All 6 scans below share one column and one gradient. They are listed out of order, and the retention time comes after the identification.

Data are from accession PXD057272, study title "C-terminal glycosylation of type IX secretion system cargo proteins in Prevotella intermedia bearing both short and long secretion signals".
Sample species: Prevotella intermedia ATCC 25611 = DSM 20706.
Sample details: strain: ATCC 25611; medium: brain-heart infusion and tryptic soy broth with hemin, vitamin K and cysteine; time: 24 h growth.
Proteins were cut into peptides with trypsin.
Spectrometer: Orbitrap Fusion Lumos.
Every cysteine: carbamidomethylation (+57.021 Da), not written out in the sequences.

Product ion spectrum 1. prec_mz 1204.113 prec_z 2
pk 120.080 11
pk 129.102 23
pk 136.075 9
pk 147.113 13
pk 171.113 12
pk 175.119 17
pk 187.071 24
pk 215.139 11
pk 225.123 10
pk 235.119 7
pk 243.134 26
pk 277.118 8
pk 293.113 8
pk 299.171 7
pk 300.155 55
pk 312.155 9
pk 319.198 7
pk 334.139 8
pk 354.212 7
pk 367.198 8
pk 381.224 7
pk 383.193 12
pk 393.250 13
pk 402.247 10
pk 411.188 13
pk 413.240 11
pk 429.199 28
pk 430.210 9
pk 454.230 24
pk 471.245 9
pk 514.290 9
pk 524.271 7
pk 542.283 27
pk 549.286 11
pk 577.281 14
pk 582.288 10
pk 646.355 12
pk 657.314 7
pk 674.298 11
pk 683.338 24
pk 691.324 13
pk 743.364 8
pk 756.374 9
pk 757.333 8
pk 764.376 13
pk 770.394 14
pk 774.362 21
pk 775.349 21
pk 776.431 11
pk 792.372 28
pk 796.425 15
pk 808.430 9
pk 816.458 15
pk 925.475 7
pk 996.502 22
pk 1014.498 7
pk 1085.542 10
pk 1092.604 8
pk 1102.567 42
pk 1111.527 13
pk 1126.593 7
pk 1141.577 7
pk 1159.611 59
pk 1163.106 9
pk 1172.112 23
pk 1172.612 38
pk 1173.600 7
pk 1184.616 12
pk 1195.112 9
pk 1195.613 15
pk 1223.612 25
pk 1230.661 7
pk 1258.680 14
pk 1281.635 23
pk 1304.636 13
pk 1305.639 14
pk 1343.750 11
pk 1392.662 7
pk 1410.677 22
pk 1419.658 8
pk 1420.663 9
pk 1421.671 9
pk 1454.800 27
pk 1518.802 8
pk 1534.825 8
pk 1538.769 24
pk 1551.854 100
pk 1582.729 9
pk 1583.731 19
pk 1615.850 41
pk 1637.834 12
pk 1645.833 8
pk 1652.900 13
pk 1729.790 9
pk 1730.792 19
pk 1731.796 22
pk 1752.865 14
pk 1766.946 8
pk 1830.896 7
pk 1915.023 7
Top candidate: IGELEIDVKEGLDAELTQSGYK (99%)
What each peak is: 300.155 (b3), 429.199 (internal GELE), 542.283 (b5), 683.338 (y6), 1538.769 (y14), 454.230 (y4), 129.102 (y1-H2O), 1281.635 (y12), 996.502 (y9), 1410.677 (y13), 796.425 (y7), 1195.613 (p-NH3 2+), 1752.865 (y16), 770.394 (b7), 147.113 (y1), 1111.527 (y10), 1637.834 (y15), 171.113 (b2), 413.240 (b4), 582.288 (y5), 136.075 (imm(Y)), 1195.112 (p-H2O 2+), 514.290 (a5), 471.245 (internal LEID), 367.198 (y3), 1126.593 (b10), 524.271 (b5-H2O), 1392.662 (y13-H2O)
RT (min): 47.0

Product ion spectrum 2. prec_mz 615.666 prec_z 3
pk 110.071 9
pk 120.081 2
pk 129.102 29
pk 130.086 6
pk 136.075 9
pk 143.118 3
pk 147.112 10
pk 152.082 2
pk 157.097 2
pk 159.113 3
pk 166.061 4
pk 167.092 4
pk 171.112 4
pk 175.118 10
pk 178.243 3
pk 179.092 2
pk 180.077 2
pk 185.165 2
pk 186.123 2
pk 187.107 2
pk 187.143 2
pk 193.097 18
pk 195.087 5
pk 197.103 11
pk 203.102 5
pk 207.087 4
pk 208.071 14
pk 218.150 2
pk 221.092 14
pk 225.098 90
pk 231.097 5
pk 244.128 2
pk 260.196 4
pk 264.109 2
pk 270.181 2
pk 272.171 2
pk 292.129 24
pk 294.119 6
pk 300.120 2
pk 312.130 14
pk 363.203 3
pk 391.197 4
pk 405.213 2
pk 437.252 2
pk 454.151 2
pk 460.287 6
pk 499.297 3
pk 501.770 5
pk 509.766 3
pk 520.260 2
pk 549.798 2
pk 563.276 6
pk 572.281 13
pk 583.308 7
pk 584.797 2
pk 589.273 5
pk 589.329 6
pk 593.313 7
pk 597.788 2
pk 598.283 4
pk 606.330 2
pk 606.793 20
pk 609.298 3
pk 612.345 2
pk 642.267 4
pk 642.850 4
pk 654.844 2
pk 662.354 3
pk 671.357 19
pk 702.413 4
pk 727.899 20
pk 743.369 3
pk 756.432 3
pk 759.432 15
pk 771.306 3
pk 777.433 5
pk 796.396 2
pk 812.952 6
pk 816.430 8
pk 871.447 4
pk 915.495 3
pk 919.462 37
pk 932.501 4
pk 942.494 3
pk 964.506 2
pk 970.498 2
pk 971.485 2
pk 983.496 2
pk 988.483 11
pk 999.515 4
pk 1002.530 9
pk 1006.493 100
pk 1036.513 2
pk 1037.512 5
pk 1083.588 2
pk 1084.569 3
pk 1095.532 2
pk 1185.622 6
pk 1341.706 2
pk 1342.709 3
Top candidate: GYAVIGVSVQDEKSHKK (99%)
What each peak is: 129.102 (y1-H2O), 292.129 (b3), 727.899 (y13 2+), 671.357 (y12 2+), 193.097 (a2), 221.092 (b2), 147.112 (y1), 136.075 (imm(Y)), 110.071 (imm(H)), 593.313 (y10 2+), 130.086 (y1-NH3), 812.952 (y15 2+), 1185.622 (y10), 777.433 (y14 2+), 999.515 (y8), 391.197 (b4), 642.850 (y11 2+), 662.354 (y12-H2O 2+), 499.297 (y4), 756.432 (y6), 363.203 (a4), 1342.709 (y12 13C), 270.181 (internal VIG), 584.797 (y10-NH3 2+), 244.128 (internal GVS), 1341.706 (y12), 549.798 (y9 2+)
Likely co-fragmented peptide: SHSCGLEATLR/2 at m/z 615.79, with 175.118 (y1), 225.098 (b2), 312.130 (b3), 460.287 (y4), 589.329 (y5), 642.267 (b6), 702.413 (y6), 759.432 (y7), 771.306 (b7), 919.462 (y8), 1006.493 (y9)
RT (min): 24.4

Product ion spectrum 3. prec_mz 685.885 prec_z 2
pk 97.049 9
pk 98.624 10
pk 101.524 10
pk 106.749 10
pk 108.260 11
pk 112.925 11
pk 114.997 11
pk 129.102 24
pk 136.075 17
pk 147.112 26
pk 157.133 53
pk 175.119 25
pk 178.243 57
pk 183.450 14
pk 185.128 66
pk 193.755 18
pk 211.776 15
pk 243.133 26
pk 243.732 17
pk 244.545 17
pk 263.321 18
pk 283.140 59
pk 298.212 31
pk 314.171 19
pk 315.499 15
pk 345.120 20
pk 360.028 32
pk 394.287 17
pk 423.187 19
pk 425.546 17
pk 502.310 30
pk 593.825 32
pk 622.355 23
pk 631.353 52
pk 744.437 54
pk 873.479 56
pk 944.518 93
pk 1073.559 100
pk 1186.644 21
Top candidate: ALIEAELEAQRK (99%)
What each peak is: 1073.559 (y9), 944.518 (y8), 185.128 (b2), 873.479 (y7), 744.437 (y6), 157.133 (a2), 631.353 (y5), 593.825 (y10 2+), 298.212 (b3), 502.310 (y4), 147.112 (y1), 243.133 (internal IE), 129.102 (y1-H2O), 1186.644 (y10), 314.171 (internal IEA)
RT (min): 30.1

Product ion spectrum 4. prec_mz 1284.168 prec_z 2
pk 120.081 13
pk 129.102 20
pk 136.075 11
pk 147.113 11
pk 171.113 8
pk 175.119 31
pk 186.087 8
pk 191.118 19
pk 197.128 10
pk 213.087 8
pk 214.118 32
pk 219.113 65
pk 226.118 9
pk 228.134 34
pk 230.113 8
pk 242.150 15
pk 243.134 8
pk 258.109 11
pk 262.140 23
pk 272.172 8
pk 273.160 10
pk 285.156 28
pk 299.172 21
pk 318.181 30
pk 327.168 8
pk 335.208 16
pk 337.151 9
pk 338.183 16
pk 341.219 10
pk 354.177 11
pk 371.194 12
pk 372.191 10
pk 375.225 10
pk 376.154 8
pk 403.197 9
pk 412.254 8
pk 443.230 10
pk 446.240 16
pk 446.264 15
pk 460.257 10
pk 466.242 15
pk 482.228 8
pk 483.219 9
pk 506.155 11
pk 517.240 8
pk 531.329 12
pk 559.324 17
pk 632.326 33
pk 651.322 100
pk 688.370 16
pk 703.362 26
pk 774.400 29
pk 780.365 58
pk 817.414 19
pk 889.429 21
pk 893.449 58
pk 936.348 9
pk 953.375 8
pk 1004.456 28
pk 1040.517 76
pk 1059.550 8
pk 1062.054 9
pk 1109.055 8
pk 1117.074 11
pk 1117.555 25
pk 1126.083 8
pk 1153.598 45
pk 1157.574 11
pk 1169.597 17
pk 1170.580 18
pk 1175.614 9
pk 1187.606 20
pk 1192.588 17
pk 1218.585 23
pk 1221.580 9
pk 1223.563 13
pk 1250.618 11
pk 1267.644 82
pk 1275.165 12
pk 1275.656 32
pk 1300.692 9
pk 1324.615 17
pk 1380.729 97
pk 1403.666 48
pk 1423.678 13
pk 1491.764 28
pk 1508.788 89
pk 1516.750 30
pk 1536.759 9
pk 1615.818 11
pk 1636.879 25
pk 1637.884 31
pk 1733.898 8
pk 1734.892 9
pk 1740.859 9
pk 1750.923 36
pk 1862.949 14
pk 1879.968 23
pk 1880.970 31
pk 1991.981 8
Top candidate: FAVQLEENKQLNLFLEGQQYR (99%)
What each peak is: 651.322 (y5), 1380.729 (y11), 1508.788 (y12), 1267.644 (y10), 1040.517 (y8), 219.113 (b2), 780.365 (y6), 893.449 (y7), 1153.598 (y9), 1750.923 (y14), 228.134 (internal VQ), 1275.656 (p-NH3 2+), 1637.884 (y13 13C), 1880.970 (y15 13C), 175.119 (y1), 318.181 (b3), 1491.764 (y12-NH3), 1636.879 (y13), 1879.968 (y15), 299.172 (internal AVQ), 1187.606 (b10), 191.118 (a2), 817.414 (b7), 1170.580 (b10-NH3), 1169.597 (b10-H2O), 559.324 (b5), 446.240 (b4), 688.370 (b6), 338.183 (y2), 466.242 (y3), 242.150 (internal QL), 1862.949 (y15-NH3), 120.081 (imm(F)), 371.194 (internal QLE), 531.329 (a5), 1275.165 (p-H2O 2+), 1117.074 (y18-NH3 2+), 136.075 (imm(Y)), 1250.618 (y10-NH3), 354.177 (internal ENK-H2O), 341.219 (internal VQL), 372.191 (internal ENK), 1734.892 (y14-NH3 13C), 1300.692 (b11), 243.134 (internal LE), 1991.981 (y16-NH3), 186.087 (internal GQ), 1733.898 (y14-NH3), 1059.550 (b9), 412.254 (internal AVQL), 171.113 (internal AV)
Likely co-fragmented peptide: VNAYNDM(ox)EVLGQTIDDAAGEAIDK/2 at m/z 1284.59, with 147.113 (y1), 214.118 (b2), 262.140 (y2), 285.156 (b3), 375.225 (y3), 446.264 (y4), 632.326 (y6), 703.362 (y7), 774.400 (y8), 889.429 (y9), 1004.456 (y10), 1218.585 (y12), 1403.666 (y14), 1516.750 (y15), 1615.818 (y16)
RT (min): 46.6

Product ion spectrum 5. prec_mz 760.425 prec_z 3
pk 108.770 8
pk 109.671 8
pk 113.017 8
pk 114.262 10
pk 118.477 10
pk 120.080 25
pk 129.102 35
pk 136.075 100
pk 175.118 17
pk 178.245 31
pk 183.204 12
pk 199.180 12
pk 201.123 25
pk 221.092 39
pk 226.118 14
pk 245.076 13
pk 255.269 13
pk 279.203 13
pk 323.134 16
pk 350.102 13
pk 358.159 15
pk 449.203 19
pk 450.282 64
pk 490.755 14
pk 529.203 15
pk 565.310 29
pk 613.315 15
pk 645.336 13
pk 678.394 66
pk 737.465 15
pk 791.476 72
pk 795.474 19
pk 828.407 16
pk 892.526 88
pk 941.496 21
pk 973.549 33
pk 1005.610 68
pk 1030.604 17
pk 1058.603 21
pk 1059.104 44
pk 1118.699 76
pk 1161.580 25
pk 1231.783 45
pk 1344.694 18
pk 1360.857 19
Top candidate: YGLDEIDNKILLTIIDKFR (99%)
What each peak is: 136.075 (imm(Y)), 892.526 (y7), 1118.699 (y9), 791.476 (y6), 1005.610 (y8), 678.394 (y5), 450.282 (y3), 1231.783 (y10), 1059.104 (y18 2+ 13C), 221.092 (b2), 973.549 (y16 2+), 565.310 (y4), 120.080 (imm(F)), 1161.580 (b10), 1058.603 (y18 2+), 449.203 (b4), 175.118 (y1), 737.465 (y12 2+), 358.159 (internal LDE), 245.076 (internal DE)
RT (min): 57.8

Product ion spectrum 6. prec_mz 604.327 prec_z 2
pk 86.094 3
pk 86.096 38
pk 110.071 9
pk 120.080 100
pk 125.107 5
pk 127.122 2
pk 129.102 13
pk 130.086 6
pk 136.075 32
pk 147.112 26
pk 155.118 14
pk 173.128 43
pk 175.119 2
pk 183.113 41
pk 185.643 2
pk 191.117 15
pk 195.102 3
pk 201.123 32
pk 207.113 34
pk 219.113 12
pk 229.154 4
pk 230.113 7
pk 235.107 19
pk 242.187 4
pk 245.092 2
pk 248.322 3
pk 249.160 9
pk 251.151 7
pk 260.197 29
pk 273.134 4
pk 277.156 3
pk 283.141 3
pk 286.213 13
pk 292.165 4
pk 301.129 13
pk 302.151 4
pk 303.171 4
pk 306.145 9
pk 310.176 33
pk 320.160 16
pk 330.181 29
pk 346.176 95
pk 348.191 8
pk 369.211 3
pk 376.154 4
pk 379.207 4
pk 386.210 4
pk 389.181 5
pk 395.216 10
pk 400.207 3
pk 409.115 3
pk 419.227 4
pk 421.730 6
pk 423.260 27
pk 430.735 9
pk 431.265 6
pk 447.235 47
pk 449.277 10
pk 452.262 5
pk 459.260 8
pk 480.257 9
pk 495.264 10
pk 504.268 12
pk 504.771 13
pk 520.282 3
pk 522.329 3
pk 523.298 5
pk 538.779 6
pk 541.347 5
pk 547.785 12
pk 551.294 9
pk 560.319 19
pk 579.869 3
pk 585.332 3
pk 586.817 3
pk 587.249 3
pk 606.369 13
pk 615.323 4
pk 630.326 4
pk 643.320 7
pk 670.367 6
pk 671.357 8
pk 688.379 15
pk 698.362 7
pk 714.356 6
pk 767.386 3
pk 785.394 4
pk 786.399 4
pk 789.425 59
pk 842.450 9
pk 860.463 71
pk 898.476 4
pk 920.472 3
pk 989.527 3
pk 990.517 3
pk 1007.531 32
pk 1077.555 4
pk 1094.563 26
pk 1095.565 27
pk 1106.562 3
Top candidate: LSFATQLHYK (99%)
What each peak is: 120.080 (imm(F)), 860.463 (y7), 789.425 (y6), 447.235 (y3), 173.128 (a2), 183.113 (b2-H2O), 86.096 (imm(L/I)), 207.113 (internal SF-CO), 310.176 (y2), 201.123 (b2), 136.075 (imm(Y)), 1007.531 (y8), 330.181 (b3-H2O), 1095.565 (y9 13C), 1094.563 (y9), 147.112 (y1), 235.107 (internal SF), 560.319 (y4), 320.160 (internal FAT), 191.117 (internal FA-CO), 688.379 (y5), 129.102 (y1-H2O), 301.129 (internal HY), 504.771 (y8 2+ 13C), 504.268 (y8 2+), 547.785 (y9 2+), 219.113 (internal FA), 395.216 (y6 2+), 495.264 (y8-H2O 2+), 110.071 (imm(H)), 306.145 (internal SFA), 480.257 (internal TQLH), 430.735 (y7 2+), 842.450 (y7-H2O), 671.357 (y5-NH3), 348.191 (b3), 251.151 (internal LH), 230.113 (internal TQ), 130.086 (y1-NH3), 538.779 (y9-H2O 2+), 421.730 (y7-H2O 2+), 630.326 (b6-H2O), 273.134 (internal HY-CO), 379.207 (internal QLH), 898.476 (b8), 292.165 (y2-H2O), 386.210 (y6-H2O 2+), 302.151 (internal FAT-H2O), 419.227 (b4), 989.527 (y8-H2O)
RT (min): 31.5